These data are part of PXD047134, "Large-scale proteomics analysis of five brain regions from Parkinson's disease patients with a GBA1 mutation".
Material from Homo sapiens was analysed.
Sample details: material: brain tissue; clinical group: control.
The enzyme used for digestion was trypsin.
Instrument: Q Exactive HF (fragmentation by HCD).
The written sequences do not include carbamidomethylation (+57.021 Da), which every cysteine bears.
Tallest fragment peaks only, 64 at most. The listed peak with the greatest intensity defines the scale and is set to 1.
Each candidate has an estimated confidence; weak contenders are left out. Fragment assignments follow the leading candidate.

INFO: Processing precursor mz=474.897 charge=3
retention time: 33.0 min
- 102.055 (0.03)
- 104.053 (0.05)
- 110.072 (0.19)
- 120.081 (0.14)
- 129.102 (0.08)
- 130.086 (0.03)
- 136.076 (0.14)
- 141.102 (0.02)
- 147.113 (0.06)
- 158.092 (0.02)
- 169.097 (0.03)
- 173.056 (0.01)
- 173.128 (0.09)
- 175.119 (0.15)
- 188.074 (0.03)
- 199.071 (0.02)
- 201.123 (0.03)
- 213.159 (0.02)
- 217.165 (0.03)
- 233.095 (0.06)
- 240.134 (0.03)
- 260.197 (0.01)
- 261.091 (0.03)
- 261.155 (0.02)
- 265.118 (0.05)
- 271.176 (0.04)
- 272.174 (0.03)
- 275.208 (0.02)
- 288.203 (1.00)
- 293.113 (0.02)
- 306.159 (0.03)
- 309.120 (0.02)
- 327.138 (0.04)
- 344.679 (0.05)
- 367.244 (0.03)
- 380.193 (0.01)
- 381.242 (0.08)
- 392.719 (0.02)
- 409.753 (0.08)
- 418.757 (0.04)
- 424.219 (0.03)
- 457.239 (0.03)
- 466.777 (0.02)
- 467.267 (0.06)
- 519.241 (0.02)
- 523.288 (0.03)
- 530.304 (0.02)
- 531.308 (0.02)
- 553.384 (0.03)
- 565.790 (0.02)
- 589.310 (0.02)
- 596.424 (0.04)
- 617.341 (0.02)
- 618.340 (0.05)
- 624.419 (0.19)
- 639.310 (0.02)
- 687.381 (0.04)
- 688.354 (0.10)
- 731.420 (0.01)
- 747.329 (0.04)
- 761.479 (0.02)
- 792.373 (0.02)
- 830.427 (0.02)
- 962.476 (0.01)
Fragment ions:
147.113  y1 +K
275.208  y2 +K
792.373  y7
962.476  y9 +AV
565.790  y11^2+ +PA
293.113  b2 +YE
129.102  y1-H2O
130.086  y1-NH3
265.118  a2
102.055  Imm-E
136.076  Imm-Y
Ranked matches:
* YEPAAVSEQ(+0.98)GDKK 60%
* other 40%
Precursor neutral mass: 1421.669 Da